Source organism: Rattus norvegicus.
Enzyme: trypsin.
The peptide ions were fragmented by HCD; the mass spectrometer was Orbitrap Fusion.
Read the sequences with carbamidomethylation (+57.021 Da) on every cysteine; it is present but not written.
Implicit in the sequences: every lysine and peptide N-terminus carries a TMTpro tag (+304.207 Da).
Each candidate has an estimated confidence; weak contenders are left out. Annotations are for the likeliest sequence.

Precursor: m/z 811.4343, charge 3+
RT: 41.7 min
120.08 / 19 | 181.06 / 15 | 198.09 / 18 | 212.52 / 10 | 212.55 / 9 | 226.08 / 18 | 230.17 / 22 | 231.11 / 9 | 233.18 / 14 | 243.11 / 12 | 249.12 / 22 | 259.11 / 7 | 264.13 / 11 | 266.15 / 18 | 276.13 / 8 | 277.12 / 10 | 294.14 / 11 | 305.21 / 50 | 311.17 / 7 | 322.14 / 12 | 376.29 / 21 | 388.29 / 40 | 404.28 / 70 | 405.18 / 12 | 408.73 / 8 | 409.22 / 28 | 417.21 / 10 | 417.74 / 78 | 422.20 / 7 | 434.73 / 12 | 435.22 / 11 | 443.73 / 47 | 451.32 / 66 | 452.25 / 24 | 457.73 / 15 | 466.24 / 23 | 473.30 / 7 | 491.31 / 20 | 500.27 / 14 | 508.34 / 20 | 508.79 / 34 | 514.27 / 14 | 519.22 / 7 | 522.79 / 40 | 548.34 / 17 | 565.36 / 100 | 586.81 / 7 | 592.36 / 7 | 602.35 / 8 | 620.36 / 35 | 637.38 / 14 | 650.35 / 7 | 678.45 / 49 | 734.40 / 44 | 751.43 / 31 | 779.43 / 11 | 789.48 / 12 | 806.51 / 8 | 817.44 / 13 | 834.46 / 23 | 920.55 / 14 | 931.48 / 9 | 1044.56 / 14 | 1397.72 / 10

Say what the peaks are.
565.36: y(2)
404.28: b(1)
451.32: y(1)
305.21: whole tag
678.45: y(3)
734.40: b(4)
620.36: b(3)
376.29: a(1)
491.31: b(2)
120.08: F immonium
548.34: y(2)-NH3
1044.56: b(7)-CH4SO
920.55: y(5)
817.44: b(5)-CH4SO
789.48: y(4)-NH3
405.18: internal QFE
931.48: b(6)-CH4SO
602.35: b(3)-H2O
806.51: y(4)
592.36: a(3)
473.30: b(2)-H2O
519.22: internal QFEN

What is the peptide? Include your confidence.
1) VSENM(+15.99)NLQFENQLNK (90%)

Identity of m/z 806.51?
m/z 806.51 is labelled y(4), which refers to the last 4 residues (QLNK), charge 1+.

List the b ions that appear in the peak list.
b1, b2, b3 and b4.